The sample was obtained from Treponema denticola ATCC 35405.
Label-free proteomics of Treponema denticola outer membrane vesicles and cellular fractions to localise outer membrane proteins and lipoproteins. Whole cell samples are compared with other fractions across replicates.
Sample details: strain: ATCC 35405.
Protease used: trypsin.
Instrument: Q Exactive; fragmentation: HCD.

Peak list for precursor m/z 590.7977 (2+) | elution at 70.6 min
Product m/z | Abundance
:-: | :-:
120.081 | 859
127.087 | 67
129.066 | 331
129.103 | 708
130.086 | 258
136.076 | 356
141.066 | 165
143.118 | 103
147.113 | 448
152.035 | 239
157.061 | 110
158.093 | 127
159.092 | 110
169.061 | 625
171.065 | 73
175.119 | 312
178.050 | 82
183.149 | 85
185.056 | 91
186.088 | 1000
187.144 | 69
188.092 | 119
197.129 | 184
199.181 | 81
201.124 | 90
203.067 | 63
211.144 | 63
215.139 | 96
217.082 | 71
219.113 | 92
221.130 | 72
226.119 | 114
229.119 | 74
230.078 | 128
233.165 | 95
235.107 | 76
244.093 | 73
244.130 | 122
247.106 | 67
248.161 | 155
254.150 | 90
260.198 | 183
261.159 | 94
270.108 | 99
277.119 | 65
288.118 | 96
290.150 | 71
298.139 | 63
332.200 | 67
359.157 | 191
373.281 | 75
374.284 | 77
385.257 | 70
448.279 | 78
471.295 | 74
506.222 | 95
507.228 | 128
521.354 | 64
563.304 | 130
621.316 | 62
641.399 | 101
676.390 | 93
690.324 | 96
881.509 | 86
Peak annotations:
imm F	120.08
y1-H2O	129.10
y1-NH3	130.09
y1	147.11
b2	230.08
y2	248.16
y4	448.28
y5	563.30
y6	676.39
Matches:
1) DNQFLDSLTK (confidence 99%)
Elemental formula: C51H81N13O19
Theoretical neutral mass: 1179.5772 Da
Mass error: +3.1 ppm
From protein: RNA methyltransferase, TrmH family, group 3 (TDE_1443, Q73MR5)
Organism: Treponema denticola
Observed mass: 1179.581 Da
Order not shown by the fragments: D1-N2, Q3-F4, S7-L8